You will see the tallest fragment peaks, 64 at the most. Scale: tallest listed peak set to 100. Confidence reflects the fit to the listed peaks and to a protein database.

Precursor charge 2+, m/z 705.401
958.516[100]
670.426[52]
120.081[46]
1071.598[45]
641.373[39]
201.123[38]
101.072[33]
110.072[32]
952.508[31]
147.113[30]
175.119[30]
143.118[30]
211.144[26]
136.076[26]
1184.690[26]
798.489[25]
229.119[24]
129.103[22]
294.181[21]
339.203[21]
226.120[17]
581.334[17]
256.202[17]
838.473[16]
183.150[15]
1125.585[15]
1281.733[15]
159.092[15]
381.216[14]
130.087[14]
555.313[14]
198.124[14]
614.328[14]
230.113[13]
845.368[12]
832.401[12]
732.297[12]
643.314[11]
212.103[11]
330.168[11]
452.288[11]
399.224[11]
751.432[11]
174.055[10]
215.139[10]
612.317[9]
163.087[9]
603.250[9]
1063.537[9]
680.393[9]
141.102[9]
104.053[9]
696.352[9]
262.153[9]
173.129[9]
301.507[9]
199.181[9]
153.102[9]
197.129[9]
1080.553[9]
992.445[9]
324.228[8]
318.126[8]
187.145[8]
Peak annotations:
m/z 175.119: y1 +R
m/z 262.153: y2 +S
m/z 670.426: y6
m/z 798.489: y7 +Q
m/z 958.516: y8 +C(cam)
m/z 1071.598: y9 +I
m/z 1184.690: y10 +L
m/z 1281.733: y11 +P
m/z 641.373: y11²⁺
m/z 226.120: b2 +(cam)-AP
m/z 339.203: b3 +L
m/z 452.288: b4 +I
m/z 612.317: b5 +C(cam)
m/z 101.072: a1
m/z 198.124: a2
m/z 324.228: PLI internal
Candidate peptides: {"(cam)-APLIC(cam)QPVIVSR": 0.85}
Modified residues: carbamidomethylation on the N-terminus and carbamidomethylation on C5
Share of listed intensity explained: 38%
Protein match: C11orf54 homolog (C11orf54, A0A8V0Y7M7)
Protein's organism: Gallus gallus
Precursor neutral mass: 1408.787 Da

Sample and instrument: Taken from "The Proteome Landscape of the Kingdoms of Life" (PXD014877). Conditions of this sample: organism: Gallus gallus; fraction: high-pH fraction 7. Digest: trypsin. Measured on Q Exactive (HCD).